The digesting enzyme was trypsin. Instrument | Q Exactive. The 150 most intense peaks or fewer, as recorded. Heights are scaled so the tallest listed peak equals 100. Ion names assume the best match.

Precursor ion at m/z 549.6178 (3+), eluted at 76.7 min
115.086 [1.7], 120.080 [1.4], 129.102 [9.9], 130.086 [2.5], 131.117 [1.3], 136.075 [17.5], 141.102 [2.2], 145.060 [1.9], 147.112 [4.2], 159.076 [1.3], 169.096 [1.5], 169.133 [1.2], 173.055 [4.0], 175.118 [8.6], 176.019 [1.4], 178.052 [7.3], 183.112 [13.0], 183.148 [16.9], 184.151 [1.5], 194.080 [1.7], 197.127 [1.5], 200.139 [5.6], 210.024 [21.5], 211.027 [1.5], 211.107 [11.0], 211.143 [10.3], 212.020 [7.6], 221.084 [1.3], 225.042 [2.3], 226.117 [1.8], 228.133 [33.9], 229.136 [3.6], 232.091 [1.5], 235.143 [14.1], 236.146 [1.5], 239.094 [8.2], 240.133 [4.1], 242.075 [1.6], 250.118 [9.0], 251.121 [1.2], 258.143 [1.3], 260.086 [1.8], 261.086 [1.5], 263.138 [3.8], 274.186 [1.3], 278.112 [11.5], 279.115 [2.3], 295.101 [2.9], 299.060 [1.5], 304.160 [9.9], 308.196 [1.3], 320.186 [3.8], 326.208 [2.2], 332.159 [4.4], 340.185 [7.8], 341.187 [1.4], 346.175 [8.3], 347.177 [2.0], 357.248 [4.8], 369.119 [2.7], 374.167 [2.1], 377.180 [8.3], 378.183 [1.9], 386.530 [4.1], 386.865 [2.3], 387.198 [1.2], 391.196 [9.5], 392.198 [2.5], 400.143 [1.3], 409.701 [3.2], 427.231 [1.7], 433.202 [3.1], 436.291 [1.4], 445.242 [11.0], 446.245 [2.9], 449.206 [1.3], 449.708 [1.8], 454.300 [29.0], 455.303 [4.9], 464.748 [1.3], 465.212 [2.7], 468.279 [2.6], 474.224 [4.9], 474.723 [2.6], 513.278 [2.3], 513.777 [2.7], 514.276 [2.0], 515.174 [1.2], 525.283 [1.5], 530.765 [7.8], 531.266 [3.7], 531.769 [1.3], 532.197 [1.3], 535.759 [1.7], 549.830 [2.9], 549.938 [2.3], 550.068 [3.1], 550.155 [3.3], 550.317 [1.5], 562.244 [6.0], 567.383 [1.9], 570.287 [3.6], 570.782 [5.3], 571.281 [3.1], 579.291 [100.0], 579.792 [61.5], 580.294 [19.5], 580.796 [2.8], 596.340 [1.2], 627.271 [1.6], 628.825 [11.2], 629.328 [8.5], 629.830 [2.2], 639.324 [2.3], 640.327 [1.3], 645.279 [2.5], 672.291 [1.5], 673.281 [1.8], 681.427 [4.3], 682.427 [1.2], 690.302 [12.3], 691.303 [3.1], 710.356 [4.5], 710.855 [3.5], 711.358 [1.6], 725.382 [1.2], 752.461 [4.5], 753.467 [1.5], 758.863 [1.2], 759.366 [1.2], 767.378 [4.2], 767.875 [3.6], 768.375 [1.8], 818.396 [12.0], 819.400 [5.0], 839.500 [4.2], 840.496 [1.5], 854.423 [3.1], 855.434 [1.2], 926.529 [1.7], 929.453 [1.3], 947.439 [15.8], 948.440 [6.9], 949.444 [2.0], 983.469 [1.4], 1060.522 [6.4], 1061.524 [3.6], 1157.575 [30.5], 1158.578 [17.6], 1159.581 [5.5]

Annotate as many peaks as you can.
y1 175.118; y2 304.160; y3 433.202; y4 562.244; y5 690.302; y6 818.396; y6++ 409.701; y7 947.439; y7++ 474.224; y8 1060.522; y8++ 530.765; y9 1157.575; y9++ 579.291; y10++ 628.825; y11++ 710.356; y12++ 767.378; b2 228.133; b3 391.196; y5-H2O 672.291; y5-NH3 673.281; y9-NH3++ 570.782; y12-NH3++ 758.863; b2-NH3 211.107; b3-NH3 374.167; b5-NH3 570.287; a2 200.139; internal-VP-CO 169.133; internal-PL-CO 183.148; internal-VP 197.127; internal-PL 211.143; internal-YV-CO 235.143; internal-EK-H2O 240.133; internal-NY-CO 250.118; internal-EK 258.143; internal-YV 263.138; internal-NY 278.112; internal-PLE 340.185; internal-NYV 377.180; internal-PLEK 468.279; internal-PLEKQ 596.340; internal-PLEKQE 725.382; imm(Y) 136.075; internal-PL-CO isotope 184.151; b2 isotope 229.136; internal-YV-CO isotope 236.146; internal-NY-CO isotope 251.121; internal-NY isotope 279.115; internal-PLE isotope 341.187; internal-NYV isotope 378.183; b3 isotope 392.198; y7++ isotope 474.723; y8++ isotope 531.266; y8++ 2nd isotope 531.769; y9-NH3++ isotope 571.281; y9++ isotope 579.792; y9++ 2nd isotope 580.294; y9++ 3rd isotope 580.796; y10++ isotope 629.328; y10++ 2nd isotope 629.830; y5 isotope 691.303; y11++ isotope 710.855; y11++ 2nd isotope 711.358; y12-NH3++ isotope 759.366; y12++ isotope 767.875; y12++ 2nd isotope 768.375; y6 isotope 819.400; y7 isotope 948.440; y7 2nd isotope 949.444; y8 isotope 1061.524; y9 isotope 1158.578; y9 2nd isotope 1159.581

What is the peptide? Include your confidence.
LNYVPLEKQEEER, 99%

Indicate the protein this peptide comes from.
Probable ATP-dependent RNA helicase DDX46 (DDX46, Q7L014, Homo sapiens), residues 908 to 920 (other genes whose proteins hold it: 1).

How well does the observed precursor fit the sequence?
That is an error of +0.3 ppm, since the calculated m/z is 549.6177.